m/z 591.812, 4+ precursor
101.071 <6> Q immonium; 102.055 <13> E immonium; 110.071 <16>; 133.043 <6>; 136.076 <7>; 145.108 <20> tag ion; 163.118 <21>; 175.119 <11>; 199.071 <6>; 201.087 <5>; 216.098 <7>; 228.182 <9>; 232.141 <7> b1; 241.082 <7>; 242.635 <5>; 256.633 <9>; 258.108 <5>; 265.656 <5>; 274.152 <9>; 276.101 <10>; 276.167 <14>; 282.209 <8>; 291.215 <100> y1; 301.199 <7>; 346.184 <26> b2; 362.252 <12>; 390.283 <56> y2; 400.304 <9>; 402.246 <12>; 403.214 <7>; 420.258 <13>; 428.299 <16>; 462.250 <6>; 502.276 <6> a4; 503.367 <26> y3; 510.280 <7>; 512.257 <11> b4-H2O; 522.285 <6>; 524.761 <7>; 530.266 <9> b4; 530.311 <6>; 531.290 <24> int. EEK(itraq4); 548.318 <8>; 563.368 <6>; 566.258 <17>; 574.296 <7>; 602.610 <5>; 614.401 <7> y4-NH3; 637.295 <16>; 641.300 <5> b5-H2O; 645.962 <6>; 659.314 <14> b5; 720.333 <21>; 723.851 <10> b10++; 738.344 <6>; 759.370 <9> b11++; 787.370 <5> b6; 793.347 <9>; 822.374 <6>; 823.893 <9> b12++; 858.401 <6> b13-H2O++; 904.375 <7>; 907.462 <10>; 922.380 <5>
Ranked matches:
1. (itraq4)-SNPSEQEEK(itraq4)EAESQLVK(itraq4) [0.99]
PTMs: an iTRAQ 4-plex tag on the N-terminus, an iTRAQ 4-plex tag on K9 and an iTRAQ 4-plex tag on K17 | Molecular formula: C91[13C]9H166N25[15N]3O37 | Theoretical neutral mass: 2363.2182 Da | Cleavages seen: 11 of 16 | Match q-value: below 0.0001 | Organism: Mus musculus | Neutral mass: 2363.219 Da

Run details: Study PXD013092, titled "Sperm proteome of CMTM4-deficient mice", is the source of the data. This one is from Mus musculus. Recorded for this sample: material: sperm; itraq mix: Cmtm4 knockout and wild type. Cleavage enzyme: trypsin. MS used: Q Exactive.